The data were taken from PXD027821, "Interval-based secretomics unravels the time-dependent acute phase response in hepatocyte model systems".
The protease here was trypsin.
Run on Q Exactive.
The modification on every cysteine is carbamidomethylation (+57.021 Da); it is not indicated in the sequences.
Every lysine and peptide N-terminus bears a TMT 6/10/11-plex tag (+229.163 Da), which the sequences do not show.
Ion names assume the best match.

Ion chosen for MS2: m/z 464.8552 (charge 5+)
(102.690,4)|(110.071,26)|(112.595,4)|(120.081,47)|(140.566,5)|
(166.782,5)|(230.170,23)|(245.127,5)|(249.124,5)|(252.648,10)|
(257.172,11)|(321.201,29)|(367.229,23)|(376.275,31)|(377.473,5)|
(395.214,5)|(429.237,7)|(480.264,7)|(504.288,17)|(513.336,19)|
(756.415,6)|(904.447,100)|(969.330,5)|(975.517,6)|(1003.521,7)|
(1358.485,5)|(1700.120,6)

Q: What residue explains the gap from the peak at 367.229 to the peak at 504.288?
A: A difference of 137.059 is observed; it matches histidine (H), residue mass 137.059.

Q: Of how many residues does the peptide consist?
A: It contains 17 residues.

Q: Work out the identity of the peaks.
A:
* 376.275 = y1
* 513.336 = y2
* 257.172 = y2(2+)
* 321.201 = y4(2+)
* 756.415 = y5
* 429.237 = y6(2+)
* 367.229 = b1
* 504.288 = b2
* 252.648 = b2(2+)
* 395.214 = b5(2+)
* 904.447 = b6
* 1003.521 = b7
* 975.517 = a7
* 249.124 = internal-FT
* 110.071 = immonium H
* 120.081 = immonium F
* 230.170 = tag ion

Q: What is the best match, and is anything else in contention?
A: HHLGDDVVLFTTDGAHK - confident, 99%

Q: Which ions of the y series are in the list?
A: y1, y2, y4, y5 and y6.

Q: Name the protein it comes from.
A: Beta-galactosidase (GLB1, P16278), residues 209 to 225.